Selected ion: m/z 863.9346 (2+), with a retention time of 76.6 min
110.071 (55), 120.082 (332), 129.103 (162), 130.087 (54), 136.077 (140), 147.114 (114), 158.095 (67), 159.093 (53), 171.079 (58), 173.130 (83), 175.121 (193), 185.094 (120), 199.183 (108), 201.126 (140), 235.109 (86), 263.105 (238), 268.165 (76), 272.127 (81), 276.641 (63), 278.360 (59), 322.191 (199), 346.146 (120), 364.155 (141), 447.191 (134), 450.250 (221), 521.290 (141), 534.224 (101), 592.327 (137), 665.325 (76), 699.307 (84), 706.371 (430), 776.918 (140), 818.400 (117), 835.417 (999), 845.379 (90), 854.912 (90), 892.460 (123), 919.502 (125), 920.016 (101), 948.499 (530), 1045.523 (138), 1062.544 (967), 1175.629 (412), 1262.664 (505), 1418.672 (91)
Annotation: y1+ at 175.121, y2+ at 322.191, y3+ at 450.250, y4+ at 521.290, y5+ at 592.327, y6+ at 706.371, y7+ at 835.417, y8+ at 948.499, y9+ at 1062.544, y10+ at 1175.629, y11+ at 1262.664, b2+ at 263.105, b3+ at 364.155, b6+ at 665.325, y1-NH3+ at 158.095, y9-NH3+ at 1045.523, b3-H2O+ at 346.146, b4-H2O+ at 447.191, b5-H2O+ at 534.224, a2+ at 235.109, internal SL-CO at 173.130, internal SL at 201.126, imm F at 120.082
Possible identities:
  FDTTSLNIENAAQFR (99%)
Mods: none; Calculated mass: 1725.8322 Da; Precursor error: +13.0 ppm; Explained intensity: 75%; Bond coverage: 13 of 14; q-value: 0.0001; Measured neutral mass: 1725.855 Da; Order not fixed by the main ion series: F1-D2

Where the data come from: The digest was prepared with trypsin. Instrument used: Orbitrap Fusion. Fragmentation used: HCD.